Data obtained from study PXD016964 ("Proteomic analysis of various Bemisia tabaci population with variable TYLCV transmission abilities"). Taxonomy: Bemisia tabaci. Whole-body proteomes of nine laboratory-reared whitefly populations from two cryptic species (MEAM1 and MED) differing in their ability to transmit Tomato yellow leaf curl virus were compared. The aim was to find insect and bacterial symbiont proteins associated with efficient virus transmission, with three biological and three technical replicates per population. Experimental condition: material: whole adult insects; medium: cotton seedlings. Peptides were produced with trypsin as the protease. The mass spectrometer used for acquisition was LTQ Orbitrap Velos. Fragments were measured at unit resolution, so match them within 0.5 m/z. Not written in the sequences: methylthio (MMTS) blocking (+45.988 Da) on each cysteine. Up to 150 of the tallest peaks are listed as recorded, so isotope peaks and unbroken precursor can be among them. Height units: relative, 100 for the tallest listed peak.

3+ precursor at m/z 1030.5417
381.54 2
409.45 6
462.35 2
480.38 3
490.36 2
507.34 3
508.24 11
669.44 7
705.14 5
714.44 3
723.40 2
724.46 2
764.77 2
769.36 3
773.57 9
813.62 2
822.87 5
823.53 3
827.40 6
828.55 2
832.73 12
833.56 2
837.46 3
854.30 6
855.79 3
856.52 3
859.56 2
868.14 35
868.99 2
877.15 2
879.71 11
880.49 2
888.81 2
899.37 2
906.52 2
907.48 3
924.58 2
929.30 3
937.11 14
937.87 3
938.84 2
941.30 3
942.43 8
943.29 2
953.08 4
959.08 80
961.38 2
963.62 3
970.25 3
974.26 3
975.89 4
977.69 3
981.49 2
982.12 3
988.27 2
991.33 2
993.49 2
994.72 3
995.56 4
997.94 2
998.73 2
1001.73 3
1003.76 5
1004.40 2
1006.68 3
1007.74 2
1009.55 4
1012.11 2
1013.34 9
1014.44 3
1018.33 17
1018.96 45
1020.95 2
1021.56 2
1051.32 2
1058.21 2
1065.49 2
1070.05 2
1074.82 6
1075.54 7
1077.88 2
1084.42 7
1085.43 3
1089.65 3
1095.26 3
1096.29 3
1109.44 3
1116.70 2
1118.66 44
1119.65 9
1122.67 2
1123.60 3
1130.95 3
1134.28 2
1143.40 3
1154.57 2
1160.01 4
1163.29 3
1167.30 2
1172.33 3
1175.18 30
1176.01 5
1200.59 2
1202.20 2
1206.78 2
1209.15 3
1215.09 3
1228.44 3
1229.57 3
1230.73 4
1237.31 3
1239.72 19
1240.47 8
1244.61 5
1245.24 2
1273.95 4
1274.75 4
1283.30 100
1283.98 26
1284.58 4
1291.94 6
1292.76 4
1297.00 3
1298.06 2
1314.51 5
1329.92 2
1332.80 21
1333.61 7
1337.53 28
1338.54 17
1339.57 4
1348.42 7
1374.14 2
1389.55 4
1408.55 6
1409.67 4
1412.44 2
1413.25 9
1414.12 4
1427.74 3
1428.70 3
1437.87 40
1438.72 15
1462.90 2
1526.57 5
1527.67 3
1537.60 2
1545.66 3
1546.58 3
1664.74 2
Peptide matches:
1. QSPLVSELSLYDIVHAPGVAADLSHIETK 0.99
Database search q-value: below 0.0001
Protein: Malate dehydrogenase (BEMITA_LOCUS7551, A0A7S5HG64)
Taxon: Bemisia tabaci
Explained peaks:
  827.40 y7
  942.43 y8
  1013.34 y9
  1084.42 y10
  1240.47 y12
  1337.53 y13
  1408.55 y14
  1545.66 y15
  773.57 y15²⁺
  822.87 y16²⁺
  879.71 y17²⁺
  937.11 y18²⁺
  1018.96 y19²⁺
  1118.66 y21²⁺
  1175.18 y22²⁺
  1239.72 y23²⁺
  1283.30 y24²⁺
  1332.80 y25²⁺
  1437.87 y27²⁺
  959.08 y27³⁺
  854.30 b8
  941.30 b9
  1314.51 b12-H2O
  832.73 b15-H2O²⁺ or b15-NH3²⁺
  828.55 y7+i
  943.29 y8+i
  1014.44 y9+i
  1085.43 y10+i
  1338.54 y13+i
  1409.67 y14+i
  1546.58 y15+i